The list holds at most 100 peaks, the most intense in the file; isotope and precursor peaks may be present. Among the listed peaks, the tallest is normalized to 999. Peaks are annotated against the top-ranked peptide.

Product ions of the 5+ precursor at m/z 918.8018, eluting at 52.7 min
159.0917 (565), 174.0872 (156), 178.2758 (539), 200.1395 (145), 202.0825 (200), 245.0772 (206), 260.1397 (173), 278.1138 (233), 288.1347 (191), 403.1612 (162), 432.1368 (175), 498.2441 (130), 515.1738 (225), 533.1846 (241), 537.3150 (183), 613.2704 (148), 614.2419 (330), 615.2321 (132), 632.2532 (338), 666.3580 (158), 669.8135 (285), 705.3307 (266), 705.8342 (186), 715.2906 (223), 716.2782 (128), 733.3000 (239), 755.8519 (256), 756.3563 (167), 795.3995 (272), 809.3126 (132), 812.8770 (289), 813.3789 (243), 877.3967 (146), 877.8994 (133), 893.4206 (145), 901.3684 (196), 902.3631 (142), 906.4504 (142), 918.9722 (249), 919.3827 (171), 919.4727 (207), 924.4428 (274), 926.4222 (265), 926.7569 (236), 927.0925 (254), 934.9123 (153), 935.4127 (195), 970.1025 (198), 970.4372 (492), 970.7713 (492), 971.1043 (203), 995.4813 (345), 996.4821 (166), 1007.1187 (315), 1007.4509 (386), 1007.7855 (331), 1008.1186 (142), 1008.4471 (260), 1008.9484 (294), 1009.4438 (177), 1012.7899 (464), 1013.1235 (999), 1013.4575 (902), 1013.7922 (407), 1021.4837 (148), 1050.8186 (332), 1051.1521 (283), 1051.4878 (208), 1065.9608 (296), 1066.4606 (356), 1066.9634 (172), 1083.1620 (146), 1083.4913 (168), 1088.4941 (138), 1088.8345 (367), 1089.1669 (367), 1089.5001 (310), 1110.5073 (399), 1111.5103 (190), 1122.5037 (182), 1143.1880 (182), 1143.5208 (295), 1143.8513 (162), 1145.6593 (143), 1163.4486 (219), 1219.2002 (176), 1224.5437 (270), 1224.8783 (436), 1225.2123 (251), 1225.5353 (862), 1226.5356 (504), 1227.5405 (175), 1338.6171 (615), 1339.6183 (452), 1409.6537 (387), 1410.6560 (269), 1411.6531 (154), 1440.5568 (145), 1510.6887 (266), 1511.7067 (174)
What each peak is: 537.32: y4 | 666.36: y5 +E | 795.40: y6 +E | 924.44: y7 +E | 995.48: y8 +A | 498.24: y8^2 | 1110.51: y9 +D | 1225.54: y10 +D | 613.27: y10^2 | 1338.62: y11 +L | 669.81: y11^2 | 1409.65: y12 +A | 705.33: y12^2 | 755.85: y13^2 +T | 812.88: y14^2 +N | 877.40: y15^2 +E | 934.91: y16^2 +D | 1065.96: y18^2 +DF | 1122.50: y19^2 +I | 970.44: y24^3 | 1013.12: y25^3 +Q | 1050.82: y26^3 +I | 1088.83: y27^3 +N | 1224.54: y30^3 +DEY | 202.08: b2 +NS | 432.14: b4 +DD | 533.18: b5 +T | 632.25: b6 +V | 733.30: b7 +T | 1163.45: b10 +WDE | 1440.56: b12 +YN | 515.17: b5-H2O | 614.24: b6-H2O | 615.23: b6-NH3 | 715.29: b7-H2O | 716.28: b7-NH3 | 901.37: b8-H2O | 174.09: a2 | 245.08: internal-DE | 260.14: internal-TW-CO | 278.11: internal-YN | 288.13: internal-TW | 403.16: internal-TWD | 159.09: immonium W | 705.83: y12^2+i | 756.36: y13^2+i | 813.38: y14^2+i | 877.90: y15^2+i | 935.41: y16^2+i | 970.77: y24^3+i | 971.10: y24^3+2i | 996.48: y8+i | 1013.46: y25^3+i | 1013.79: y25^3+2i | 1051.15: y26^3+i | 1051.49: y26^3+2i | 1066.46: y18^2+i | 1066.96: y18^2+2i | 1089.17: y27^3+i | 1089.50: y27^3+2i | 1111.51: y9+i | 1224.88: y30^3+i | 1225.21: y30^3+2i | 1226.54: y10+i | 1227.54: y10+2i | 1339.62: y11+i | 1410.66: y12+i | 1411.65: y12+2i
Assignment: NSDDTVTWDEYNIQMYDR(+0.98)VIDFDENTALDDAEEESFRK
Conf.: fairly high
Mods: citrullination on R18; Chemical formula: C196H285N49O77S; Calculated mass: 4588.9613 Da; Mass error: +2.5 ppm; Backbone bonds with an ion: 26 of 37; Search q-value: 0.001

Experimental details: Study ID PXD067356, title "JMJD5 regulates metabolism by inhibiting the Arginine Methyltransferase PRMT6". Species listed for the study: Homo sapiens and Mus musculus. Recorded for this sample: genotype: JMJD5 catalytically dead mutant. Proteolysis: trypsin. MS2 spectra: HCD, acquired on Orbitrap Fusion Lumos.